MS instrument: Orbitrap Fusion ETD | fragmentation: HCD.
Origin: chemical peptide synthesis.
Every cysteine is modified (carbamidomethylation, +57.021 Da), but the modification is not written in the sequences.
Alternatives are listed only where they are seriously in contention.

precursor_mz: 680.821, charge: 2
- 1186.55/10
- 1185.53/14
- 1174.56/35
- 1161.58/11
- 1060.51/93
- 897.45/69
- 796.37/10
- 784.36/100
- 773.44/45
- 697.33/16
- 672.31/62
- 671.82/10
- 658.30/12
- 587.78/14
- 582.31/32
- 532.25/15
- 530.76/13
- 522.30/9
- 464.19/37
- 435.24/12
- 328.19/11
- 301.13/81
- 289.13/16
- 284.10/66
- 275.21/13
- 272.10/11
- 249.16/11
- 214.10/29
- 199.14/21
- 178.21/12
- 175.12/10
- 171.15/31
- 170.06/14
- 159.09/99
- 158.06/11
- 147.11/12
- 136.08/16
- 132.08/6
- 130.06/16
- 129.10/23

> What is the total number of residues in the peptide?
It has 10 residues.

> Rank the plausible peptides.
WNYISDFCKK (very high, 99%)

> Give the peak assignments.
  129.10 y1-H2O
  136.08 imm(Y)
  147.11 y1
  159.09 imm(W)
  275.21 y2
  284.10 b2-NH3
  289.13 CK internal
  301.13 b2
  435.24 y3
  464.19 b3
  530.76 y8²⁺
  582.31 y4
  587.78 y9²⁺
  671.82 precursor-H2O²⁺
  672.31 precursor-NH3²⁺
  697.33 y5
  784.36 y6
  897.45 y7
  1060.51 y8
  1174.56 y9

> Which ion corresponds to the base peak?
m/z 784.36 is y6: the last 6 residues (SDFCKK), charge 1+.

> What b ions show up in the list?
b2 and b3.

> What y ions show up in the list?
y1, y2, y3, y4, y5, y6, y7, y8 and y9.